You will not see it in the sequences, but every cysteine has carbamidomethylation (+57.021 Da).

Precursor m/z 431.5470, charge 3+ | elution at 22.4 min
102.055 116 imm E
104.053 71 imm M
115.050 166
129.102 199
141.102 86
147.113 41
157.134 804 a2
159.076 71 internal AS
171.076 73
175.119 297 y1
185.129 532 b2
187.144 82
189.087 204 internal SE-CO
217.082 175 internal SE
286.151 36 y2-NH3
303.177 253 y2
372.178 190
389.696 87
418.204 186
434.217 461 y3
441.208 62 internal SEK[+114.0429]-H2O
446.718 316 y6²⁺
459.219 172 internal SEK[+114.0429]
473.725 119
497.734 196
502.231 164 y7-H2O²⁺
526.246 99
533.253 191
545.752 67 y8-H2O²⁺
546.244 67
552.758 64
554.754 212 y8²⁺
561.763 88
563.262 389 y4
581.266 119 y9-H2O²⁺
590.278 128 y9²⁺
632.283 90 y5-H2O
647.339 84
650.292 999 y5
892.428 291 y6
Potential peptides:
* LASEK[+114.0429]SEMQR [confident]
Modifications: a diglycine remnant of ubiquitin on K5; Formula: C51H89N17O20S; Share of listed intensity explained: 75%; From protein: TLE family member 5 (Tle5, P63002); Position in protein: 50-59; Protein's organism: Mus musculus; Residues the ladder does not order: S3-E4

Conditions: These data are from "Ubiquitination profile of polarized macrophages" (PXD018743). In terms of species, the sample is from Mus musculus. Sample details: material: macrophages; treatment: interleukin-4; extract: K-ε-GG ubiquitin remnant peptide enrichment. Digested with trypsin. Mass spectrometer Q Exactive, fragmentation HCD.